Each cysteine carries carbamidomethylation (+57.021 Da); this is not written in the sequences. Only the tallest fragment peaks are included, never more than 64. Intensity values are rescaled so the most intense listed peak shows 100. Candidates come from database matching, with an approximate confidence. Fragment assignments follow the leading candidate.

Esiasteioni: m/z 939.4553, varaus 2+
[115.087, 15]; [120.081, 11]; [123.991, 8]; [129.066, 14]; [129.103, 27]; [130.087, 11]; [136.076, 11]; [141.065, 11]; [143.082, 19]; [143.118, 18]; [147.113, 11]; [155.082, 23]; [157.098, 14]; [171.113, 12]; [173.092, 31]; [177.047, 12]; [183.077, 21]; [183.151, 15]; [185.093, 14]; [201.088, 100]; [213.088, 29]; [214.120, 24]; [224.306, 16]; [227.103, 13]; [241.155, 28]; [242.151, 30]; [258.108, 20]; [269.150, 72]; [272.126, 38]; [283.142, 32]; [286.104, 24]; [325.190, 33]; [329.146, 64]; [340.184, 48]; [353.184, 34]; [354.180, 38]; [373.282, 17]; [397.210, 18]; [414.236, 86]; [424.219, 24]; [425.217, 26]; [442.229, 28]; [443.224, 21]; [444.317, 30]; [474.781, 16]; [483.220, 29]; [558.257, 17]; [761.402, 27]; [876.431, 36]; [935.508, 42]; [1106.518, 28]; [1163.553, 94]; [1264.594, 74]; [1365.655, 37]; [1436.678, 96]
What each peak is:
mz,ion
147.11,y1+
373.28,y3+
444.32,y4+
761.40,y7+
876.43,y8+
1106.52,y10+
1163.55,y11+
1264.59,y12+
1365.66,y13+
1436.68,y14+
201.09,b2+
272.13,b3+
329.15,b4+
442.23,b5+
129.10,y1-H2O+
130.09,y1-NH3+
183.08,b2-H2O+
424.22,b5-H2O+
173.09,a2+
414.24,a5+
129.07,int(AG)
143.12,int(GI-CO)
171.11,int(GI)
242.15,int(AGI)
258.11,int(EAG)
Assignment: AEAGIATTGTEDSDDALLK
How sure: high
Other possibilities: -
Modified residues: none
Elemental formula: C77H128N20O34
Calculated monoisotopic mass: 1876.8902 Da
Measured neutral mass: 1876.896 Da
Stretches of unproven order: A1-E2, T10-E11, S13-D15

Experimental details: Sample organism: Homo sapiens. MS/MS fragmentation: HCD.